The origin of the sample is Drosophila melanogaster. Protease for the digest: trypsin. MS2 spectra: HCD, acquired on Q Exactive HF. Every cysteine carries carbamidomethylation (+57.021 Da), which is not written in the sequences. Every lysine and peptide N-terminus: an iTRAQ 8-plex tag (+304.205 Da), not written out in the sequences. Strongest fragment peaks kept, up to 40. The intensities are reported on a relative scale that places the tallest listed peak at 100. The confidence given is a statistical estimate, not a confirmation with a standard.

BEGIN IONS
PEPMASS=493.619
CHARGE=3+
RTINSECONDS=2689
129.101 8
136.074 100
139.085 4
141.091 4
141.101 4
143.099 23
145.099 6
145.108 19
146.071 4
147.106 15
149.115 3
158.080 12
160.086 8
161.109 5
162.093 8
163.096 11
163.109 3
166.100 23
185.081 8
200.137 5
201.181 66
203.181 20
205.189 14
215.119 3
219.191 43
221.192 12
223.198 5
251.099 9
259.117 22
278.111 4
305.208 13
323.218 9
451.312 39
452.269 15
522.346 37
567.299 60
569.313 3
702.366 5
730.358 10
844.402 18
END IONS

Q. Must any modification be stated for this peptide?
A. No.

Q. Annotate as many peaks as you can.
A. 451.312 y1 | 522.346 y2 | 567.299 b2 | 730.358 b3 | 844.402 b4 | 702.366 a3 | 136.074 imm Y | 305.208 cleaved tag

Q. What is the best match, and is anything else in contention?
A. FDYNIAK
Est. probability: 99%

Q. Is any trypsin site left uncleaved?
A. No missed cleavages.

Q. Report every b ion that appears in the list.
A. b2, b3 and b4.